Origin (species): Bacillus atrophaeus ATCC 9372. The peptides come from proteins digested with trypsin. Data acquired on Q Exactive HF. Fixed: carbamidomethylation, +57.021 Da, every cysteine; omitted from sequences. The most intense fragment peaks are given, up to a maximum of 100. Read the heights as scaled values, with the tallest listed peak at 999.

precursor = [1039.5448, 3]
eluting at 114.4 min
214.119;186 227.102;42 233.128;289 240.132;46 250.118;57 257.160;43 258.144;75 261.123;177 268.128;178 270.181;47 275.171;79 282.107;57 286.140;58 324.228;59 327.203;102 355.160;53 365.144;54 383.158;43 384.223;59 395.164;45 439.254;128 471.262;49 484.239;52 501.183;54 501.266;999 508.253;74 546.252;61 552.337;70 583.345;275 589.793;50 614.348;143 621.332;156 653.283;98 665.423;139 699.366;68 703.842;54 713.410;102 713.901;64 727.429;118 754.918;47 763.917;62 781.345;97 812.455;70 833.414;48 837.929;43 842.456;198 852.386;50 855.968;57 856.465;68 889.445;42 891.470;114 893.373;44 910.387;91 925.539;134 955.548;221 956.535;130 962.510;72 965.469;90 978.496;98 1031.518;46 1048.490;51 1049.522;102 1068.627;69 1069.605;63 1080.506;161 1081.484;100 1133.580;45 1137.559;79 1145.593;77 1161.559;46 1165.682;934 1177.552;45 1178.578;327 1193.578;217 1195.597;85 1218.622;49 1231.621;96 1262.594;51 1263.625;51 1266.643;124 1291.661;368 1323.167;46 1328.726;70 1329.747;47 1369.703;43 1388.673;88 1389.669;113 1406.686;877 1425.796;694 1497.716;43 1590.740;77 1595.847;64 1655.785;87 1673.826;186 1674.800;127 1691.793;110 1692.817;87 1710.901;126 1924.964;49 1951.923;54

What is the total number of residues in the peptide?
A total of 29 residues.

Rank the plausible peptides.
NVLGLEGAHSAEIDPSTPYPIIDLLPEQK (0.99)

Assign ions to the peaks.
214.119  b2
227.102  internal PE
233.128  internal PY-CO
257.160  y2-H2O
258.144  y2-NH3
261.123  internal PY
268.128  internal PST-H2O
270.181  internal VLG
275.171  y2
286.140  internal PST
324.228  internal PII
327.203  b3
355.160  internal PEQ
384.223  b4
395.164  internal EGAH
439.254  internal PIID
471.262  internal PYPI
484.239  y4-NH3
501.266  y4
546.252  internal PSTPY
552.337  internal PIIDL
583.345  y10(2+)
589.793  b12(2+)
614.348  y5
665.423  internal PIIDLL
699.366  internal PYPIID
703.842  b14(2+)
713.410  y12(2+)
727.429  y6
754.918  y13-H2O(2+)
763.917  y13(2+)
842.456  y7
855.968  y15(2+)
856.465  y15(2+) 13C
891.470  b9
955.548  y8
978.496  b10
1031.518  b11-H2O
1049.522  b11
1068.627  y9
1161.559  b12-NH3
1165.682  y10
1178.578  b12
1195.597  b23(2+)
1291.661  b13
1328.726  y11
1388.673  b14-H2O
1389.669  b14-NH3
1406.686  b14
1425.796  y12
1595.847  y14-H2O
1673.826  b17-H2O
1674.800  b17-NH3
1951.923  b19

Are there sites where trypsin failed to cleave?
No.

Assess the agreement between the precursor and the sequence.
Computed m/z 1039.5432, giving +1.5 ppm error.

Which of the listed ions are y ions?
y2, y4, y5, y6, y7, y8, y9, y10, y11, y12, y13 and y15.

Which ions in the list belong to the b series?
b2, b3, b4, b9, b10, b11, b12, b13, b14, b19 and b23.